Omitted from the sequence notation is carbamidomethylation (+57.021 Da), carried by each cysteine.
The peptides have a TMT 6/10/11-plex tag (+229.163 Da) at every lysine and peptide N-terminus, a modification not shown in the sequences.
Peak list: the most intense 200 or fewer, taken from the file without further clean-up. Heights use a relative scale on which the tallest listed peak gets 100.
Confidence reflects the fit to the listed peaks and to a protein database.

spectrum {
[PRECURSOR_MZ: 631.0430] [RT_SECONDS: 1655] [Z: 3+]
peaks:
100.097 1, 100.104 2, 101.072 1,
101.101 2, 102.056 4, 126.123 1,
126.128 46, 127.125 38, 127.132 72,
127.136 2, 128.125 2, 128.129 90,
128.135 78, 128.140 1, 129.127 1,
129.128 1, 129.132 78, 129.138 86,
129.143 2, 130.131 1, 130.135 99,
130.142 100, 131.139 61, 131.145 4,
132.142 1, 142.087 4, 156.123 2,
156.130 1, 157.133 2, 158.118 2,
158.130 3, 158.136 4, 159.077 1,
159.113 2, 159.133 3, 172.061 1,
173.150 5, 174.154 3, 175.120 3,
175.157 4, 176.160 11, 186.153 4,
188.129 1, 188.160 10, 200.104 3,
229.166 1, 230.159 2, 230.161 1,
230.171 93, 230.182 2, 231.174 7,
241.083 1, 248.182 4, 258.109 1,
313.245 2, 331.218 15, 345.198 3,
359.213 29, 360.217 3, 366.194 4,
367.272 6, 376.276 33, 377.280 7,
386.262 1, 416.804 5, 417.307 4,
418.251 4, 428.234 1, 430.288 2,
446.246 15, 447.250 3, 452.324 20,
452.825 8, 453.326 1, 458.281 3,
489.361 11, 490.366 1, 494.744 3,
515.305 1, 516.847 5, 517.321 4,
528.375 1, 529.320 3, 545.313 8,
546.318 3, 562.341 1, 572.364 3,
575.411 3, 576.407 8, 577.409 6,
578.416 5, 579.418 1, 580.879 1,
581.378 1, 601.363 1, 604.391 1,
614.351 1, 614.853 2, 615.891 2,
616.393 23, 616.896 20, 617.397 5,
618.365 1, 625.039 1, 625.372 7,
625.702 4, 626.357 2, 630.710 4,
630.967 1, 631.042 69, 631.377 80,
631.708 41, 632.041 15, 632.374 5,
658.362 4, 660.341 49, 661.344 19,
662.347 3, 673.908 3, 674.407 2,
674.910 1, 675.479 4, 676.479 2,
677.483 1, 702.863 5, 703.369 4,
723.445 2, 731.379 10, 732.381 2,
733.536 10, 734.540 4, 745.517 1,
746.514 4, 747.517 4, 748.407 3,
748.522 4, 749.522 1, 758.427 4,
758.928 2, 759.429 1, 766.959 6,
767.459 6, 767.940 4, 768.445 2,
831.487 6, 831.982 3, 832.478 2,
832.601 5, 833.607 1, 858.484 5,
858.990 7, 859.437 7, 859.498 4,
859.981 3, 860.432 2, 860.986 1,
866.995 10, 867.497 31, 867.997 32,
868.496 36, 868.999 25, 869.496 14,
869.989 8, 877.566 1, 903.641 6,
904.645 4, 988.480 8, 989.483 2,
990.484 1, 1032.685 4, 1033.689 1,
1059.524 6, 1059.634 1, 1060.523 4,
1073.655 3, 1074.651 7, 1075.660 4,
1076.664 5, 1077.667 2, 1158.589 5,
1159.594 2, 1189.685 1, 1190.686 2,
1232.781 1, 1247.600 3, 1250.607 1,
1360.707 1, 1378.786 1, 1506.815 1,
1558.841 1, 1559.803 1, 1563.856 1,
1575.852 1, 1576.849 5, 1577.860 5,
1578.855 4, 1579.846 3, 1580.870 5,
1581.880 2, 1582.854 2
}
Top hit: ESVDAQEAVKK (confident)
Modifications: only the fixed ones
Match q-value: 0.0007
From protein: Xin actin-binding repeat-containing protein 2 (Xirp2, Q4U4S6)
Measured neutral mass: 1890.107 Da
Stretches of unproven order: none
Fragment ions:
130.142: reporter ion
130.135: reporter ion
230.171: cleaved tag
128.129: reporter ion
129.138: reporter ion
631.377: precursor 3+ isotope
129.132: reporter ion
128.135: reporter ion
127.132: reporter ion
631.042: precursor 3+
131.139: reporter ion
660.341: b_4
126.128: reporter ion
631.708: precursor 3+ 2nd isotope
127.125: reporter ion
376.276: y_1
359.213: b_1
616.393: y_7 2+
616.896: y_7 2+ isotope
452.324: y_4 2+
661.344: b_4 isotope
331.218: a_1
632.041: precursor 3+ 3rd isotope
446.246: b_2
733.536: y_2
731.379: b_5
545.313: b_3
452.825: y_4 2+ isotope
988.480: b_7
377.280: y_1 isotope
625.372: precursor-NH3 3+
859.437: b_6
231.174: cleaved tag isotope
1059.524: b_8
766.959: y_10 2+
367.272: y_2 2+
903.641: y_4
767.459: y_10 2+ isotope
516.847: y_5 2+
832.601: y_3
416.804: y_3 2+
617.397: y_7 2+ 2nd isotope
1158.589: b_9
734.540: y_2 isotope
131.145: reporter ion
758.427: b_10 2+
418.251: a_2
1060.523: b_8 isotope
102.056: imm(E)
517.321: a_3
625.702: precursor-NH3 3+ isotope
904.645: y_4 isotope
1032.685: y_5
417.307: y_3 2+ isotope
360.217: b_1 isotope
673.908: y_8 2+
662.347: b_4 2nd isotope
546.318: b_3 isotope
200.104: AQ internal
447.250: b_2 isotope
572.364: y_6-NH3 2+
758.928: b_10 2+ isotope
674.407: y_8 2+ isotope
989.483: b_7 isotope
128.125: reporter ion
732.381: b_5 isotope
129.143: reporter ion
1159.594: b_9 isotope
127.136: reporter ion
723.445: y_9 2+
101.072: imm(Q)
130.131: reporter ion
129.128: reporter ion
128.140: reporter ion
833.607: y_3 isotope
126.123: reporter ion
625.039: precursor-H2O 3+
453.326: y_4 2+ 2nd isotope
759.429: b_10 2+ 2nd isotope
674.910: y_8 2+ 2nd isotope
581.378: y_6 2+ isotope
258.109: QE internal
528.375: AVK internal
1033.689: y_5 isotope
990.484: b_7 2nd isotope
428.234: b_2-H2O
129.127: reporter ion
580.879: y_6 2+
132.142: reporter ion isotope

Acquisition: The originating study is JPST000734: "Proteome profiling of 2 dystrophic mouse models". In terms of species, the sample is from Mus musculus. Sample conditions: strain: C57BL/6 background; material: tibialis anterior muscle; health: mixed: healthy and Duchenne muscular dystrophy models; time: 80 weeks of age; multiplexed genotypes: wild type, mdx, mdx52 (3 mice each); fraction: IEF fraction 60. The protease here was trypsin. Acquisition details: instrument Q Exactive, fragmentation HCD.